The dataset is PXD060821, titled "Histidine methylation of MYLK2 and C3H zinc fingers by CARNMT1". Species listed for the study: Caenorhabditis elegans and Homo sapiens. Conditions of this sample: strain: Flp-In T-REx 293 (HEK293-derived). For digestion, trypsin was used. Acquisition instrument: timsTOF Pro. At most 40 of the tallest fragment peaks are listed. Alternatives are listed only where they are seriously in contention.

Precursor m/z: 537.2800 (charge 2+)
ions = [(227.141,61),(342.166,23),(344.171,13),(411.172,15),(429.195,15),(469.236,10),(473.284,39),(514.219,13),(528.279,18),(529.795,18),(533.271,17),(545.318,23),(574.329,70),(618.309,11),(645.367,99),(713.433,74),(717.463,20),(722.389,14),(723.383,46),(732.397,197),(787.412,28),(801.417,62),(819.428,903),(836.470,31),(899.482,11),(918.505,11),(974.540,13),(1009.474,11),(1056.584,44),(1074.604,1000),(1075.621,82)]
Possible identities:
1) (+26.02)-EVSSATNALR (prob. 85%)
2) something unlisted (prob. 15%)
PTMs: an acetaldehyde adduct on the N-terminus; Calculated mass: 1072.5513 Da; Backbone bonds with an ion: 6 of 9; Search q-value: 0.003; From protein: U1 small nuclear ribonucleoprotein A (SNRPA, P09012); Location: 61-70; Species: Homo sapiens; Neutral mass: 1072.545 Da; Order not fixed by the main ion series: N7-R10
Peak identities:
mz,ion
227.14,a2
342.17,b3
429.20,b4
473.28,y4
528.28,p-H2O^2
574.33,y5
645.37,y6
732.40,y7
801.42,y8-H2O
819.43,y8
918.51,y9